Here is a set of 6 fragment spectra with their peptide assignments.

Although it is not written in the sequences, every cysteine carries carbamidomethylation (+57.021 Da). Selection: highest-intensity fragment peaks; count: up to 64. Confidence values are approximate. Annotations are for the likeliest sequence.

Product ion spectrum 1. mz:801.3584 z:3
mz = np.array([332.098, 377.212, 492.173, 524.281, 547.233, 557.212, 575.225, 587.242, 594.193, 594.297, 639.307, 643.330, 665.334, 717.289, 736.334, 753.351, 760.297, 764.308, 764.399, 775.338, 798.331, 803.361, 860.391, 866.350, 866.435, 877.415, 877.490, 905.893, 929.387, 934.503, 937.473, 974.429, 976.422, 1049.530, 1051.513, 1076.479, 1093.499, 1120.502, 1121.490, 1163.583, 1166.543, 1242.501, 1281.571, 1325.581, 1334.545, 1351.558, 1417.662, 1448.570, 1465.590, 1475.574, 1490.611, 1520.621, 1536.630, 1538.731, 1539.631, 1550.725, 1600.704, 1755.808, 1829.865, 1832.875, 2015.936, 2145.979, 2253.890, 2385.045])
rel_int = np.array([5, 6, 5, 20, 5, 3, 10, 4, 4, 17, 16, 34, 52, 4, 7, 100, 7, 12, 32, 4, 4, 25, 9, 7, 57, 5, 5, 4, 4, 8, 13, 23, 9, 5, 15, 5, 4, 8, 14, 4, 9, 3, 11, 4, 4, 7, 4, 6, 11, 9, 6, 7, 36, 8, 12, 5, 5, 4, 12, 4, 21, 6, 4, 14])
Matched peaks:
377.212  y3
492.173  int NFDD
524.281  y4
639.307  y5
643.330  b6
736.334  y6-17
753.351  y6
760.297  b14-17^2+
803.361  b7
860.391  b8
866.435  y7
937.473  y8
974.429  b9
1051.513  y9
1093.499  a10
1121.490  b10
1166.543  y10
1281.571  y11
1351.558  b12
1448.570  b13-17
1465.590  b13
1536.630  b14
Best candidate: GRVCGLCGNFDDNAINDFTTR
Certainty: 99%
Modified residues: only the fixed ones
Calculated mass: 2401.0539 Da
Bonds covered: 13 of 20
Neutral mass: 2401.053 Da

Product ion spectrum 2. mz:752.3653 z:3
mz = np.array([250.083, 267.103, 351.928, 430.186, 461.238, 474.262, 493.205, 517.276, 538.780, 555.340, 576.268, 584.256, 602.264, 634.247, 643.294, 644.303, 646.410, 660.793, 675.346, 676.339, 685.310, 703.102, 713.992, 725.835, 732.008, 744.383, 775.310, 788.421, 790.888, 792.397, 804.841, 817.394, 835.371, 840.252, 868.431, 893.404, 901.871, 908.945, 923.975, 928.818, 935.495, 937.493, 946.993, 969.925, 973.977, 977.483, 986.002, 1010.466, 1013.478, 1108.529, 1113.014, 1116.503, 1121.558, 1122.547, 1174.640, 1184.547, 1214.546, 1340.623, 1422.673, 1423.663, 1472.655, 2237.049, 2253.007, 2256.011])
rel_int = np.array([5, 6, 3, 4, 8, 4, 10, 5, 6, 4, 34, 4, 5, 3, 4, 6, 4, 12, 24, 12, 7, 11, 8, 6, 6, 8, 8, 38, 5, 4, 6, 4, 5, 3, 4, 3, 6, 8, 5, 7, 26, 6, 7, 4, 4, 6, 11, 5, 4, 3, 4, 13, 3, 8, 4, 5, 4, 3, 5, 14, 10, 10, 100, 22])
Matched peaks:
267.103  b2
461.238  y5
493.205  b4
576.268  y6
660.793  b10^2+
675.346  y7
775.310  b6-18
788.421  y8
790.888  b12^2+
935.495  y9
986.002  y17-18^2+
1116.503  b9-18
1121.558  y10
Best candidate: EHPEHYVLEWFLVDGTGAR
Certainty: 90%
Modified residues: none
Calculated mass: 2254.0807 Da
Bonds covered: 8 of 18
Neutral mass: 2254.074 Da

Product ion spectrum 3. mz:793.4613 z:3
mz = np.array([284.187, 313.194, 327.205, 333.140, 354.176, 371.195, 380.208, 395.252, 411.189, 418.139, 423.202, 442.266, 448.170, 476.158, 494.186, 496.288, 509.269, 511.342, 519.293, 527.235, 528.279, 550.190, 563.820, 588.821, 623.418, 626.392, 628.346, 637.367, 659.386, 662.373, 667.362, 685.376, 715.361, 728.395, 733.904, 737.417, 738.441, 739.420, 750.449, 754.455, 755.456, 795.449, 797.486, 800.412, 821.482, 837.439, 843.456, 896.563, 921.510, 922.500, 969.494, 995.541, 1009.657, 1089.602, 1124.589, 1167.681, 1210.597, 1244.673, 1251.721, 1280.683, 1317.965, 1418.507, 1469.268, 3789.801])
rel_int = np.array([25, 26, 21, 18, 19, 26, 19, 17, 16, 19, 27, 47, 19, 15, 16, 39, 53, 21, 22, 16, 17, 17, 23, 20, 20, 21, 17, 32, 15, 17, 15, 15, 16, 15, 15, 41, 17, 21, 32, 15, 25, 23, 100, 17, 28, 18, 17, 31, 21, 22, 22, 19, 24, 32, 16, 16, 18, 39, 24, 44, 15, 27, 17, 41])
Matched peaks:
313.194  b3
333.140  int SSSA
371.195  int PSVS
442.266  int VDKV
509.269  b5-18
519.293  b10^2+
623.418  y5
637.367  b6-18
662.373  y13-18^2+
685.376  b14^2+
737.417  b7-17
754.455  b7
797.486  y7
896.563  y8
921.510  b9-17
1009.657  y9
1280.683  b13-18
Best candidate: QAIVDKVPSVSSSALVSSLHLLK
Certainty: 90%
Modified residues: none
Calculated mass: 2377.3581 Da
Bonds covered: 7 of 22
Neutral mass: 2377.362 Da

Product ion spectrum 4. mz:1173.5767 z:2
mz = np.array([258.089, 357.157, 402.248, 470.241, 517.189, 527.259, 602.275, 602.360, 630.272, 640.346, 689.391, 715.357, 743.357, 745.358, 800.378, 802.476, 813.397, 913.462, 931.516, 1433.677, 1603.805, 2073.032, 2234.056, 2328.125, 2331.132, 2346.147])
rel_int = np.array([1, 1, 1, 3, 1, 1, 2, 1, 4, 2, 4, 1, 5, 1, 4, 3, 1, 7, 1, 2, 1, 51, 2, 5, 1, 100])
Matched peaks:
258.089  int CP
357.157  int PCV
402.248  y3
470.241  int PCVL
517.189  int CPCV
602.275  a5
602.360  y5
630.272  b5
640.346  int PCVLGL
689.391  y6
715.357  a6
743.357  b6
800.378  b7
802.476  y7
913.462  b8
931.516  y8
1433.677  y13
2073.032  y19
2346.147  p
Best candidate: LCPCVLGLGDNSEELSSLVQR
Certainty: 99%
Modified residues: only the fixed ones
Calculated mass: 2345.1355 Da
Bonds covered: 10 of 20
Neutral mass: 2345.139 Da

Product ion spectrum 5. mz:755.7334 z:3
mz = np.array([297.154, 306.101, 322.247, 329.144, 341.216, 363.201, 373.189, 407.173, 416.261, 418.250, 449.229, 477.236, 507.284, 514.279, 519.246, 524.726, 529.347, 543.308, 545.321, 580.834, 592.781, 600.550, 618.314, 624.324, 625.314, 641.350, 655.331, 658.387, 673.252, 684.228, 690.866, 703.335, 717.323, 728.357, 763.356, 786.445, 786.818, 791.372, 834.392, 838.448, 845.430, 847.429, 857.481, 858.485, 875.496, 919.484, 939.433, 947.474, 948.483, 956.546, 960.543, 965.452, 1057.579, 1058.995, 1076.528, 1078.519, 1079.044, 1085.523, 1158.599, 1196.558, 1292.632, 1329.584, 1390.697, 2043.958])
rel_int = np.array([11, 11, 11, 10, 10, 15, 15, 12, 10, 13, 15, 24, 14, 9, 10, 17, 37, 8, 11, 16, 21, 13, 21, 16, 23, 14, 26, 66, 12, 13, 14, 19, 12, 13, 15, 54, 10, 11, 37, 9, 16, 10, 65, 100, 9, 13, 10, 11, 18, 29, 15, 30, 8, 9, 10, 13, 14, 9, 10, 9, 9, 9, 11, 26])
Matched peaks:
329.144  int AQE
363.201  a3
373.189  b3-18
416.261  y3
519.246  b4
529.347  y4
618.314  b5
641.350  y5-17
658.387  y5
786.445  y6
834.392  b7
857.481  y7
919.484  a8
947.474  b8
956.546  y8
1057.579  y9
1076.528  b9-18
1292.632  b11-17
1390.697  b12-18
Best candidate: LNYQVSEIFNTVAQELLQR
Certainty: 99%
Modified residues: none
Calculated mass: 2264.1801 Da
Bonds covered: 11 of 18
Neutral mass: 2264.178 Da

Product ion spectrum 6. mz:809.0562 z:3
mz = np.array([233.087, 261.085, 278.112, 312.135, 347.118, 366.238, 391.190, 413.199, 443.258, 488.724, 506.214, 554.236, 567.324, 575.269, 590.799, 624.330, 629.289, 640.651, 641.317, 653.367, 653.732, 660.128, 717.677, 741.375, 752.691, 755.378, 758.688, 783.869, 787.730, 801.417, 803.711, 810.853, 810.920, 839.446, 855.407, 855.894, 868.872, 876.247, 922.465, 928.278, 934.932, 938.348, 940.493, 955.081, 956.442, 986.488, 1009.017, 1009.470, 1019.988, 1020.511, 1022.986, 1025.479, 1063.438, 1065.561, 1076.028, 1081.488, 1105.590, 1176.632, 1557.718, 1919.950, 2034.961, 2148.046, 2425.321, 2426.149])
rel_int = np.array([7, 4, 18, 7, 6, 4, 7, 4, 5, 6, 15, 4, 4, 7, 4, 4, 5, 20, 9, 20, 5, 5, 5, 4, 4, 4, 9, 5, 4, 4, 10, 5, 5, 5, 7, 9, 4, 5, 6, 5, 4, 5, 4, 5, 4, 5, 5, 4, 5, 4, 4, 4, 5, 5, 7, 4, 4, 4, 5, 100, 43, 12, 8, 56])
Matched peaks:
261.085  b2-17
278.112  b2
391.190  b3
653.367  y5
755.378  b7-18
839.446  y6
855.407  y14^2+
1009.470  y17-17^2+
1065.561  y8-18
1081.488  b10-17
1919.950  y16
2034.961  y17
2148.046  y18
Best candidate: YNLDPLGSHTDEMLWHVLER
Certainty: 90%
Modified residues: none
Calculated mass: 2424.1532 Da
Bonds covered: 6 of 19
Neutral mass: 2424.147 Da

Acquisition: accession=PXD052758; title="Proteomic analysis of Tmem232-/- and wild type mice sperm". The sample derives from Mus musculus. enzyme=trypsin. Analysis was carried out on timsTOF Pro. The software merged each recognised isotope cluster into one peak at charge 1.